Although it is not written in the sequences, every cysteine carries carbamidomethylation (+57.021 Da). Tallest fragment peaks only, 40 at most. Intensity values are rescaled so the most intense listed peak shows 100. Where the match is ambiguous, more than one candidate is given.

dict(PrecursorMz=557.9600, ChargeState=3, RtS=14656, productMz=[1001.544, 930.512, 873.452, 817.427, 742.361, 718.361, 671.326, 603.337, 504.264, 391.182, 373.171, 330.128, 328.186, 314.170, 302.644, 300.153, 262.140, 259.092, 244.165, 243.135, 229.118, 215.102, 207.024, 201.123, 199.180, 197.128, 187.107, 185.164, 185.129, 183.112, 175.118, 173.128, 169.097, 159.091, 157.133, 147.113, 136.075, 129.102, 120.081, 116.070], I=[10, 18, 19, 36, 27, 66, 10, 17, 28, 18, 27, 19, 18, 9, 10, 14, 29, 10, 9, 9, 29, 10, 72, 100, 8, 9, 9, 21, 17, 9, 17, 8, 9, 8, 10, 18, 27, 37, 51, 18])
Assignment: [Acetyl]-SLADELALVDVLEDK, 99%
Protein match: L-lactate dehydrogenase B chain (LDHB, P07195); Residues: 44-58; Order taken from the database: S1-L2, D4-L6
Assignments:
129.102	y1-18
147.113	y1
243.135	b2
262.140	y2
300.153	int(LAD)
314.170	b3
328.186	int(LVD)
373.171	y3-18
391.182	y3
504.264	y4
603.337	y5
671.326	b6
718.361	y6
742.361	b7
817.427	y7
930.512	y8
1001.544	y9

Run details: This one is from Homo sapiens. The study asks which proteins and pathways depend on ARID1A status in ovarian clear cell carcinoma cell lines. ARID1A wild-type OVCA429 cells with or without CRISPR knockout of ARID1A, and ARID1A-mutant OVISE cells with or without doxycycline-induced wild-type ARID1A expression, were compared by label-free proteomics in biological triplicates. Conditions of this sample: strain: OVISE; material: cultured cells; genotype: ARID1A mutant with tet-inducible wild-type ARID1A; treatment: vehicle (DMSO); time: 96 h; medium: RPMI 1640 with 10% fetal calf serum. Proteins were digested with trypsin. Peptide fragmentation: HCD.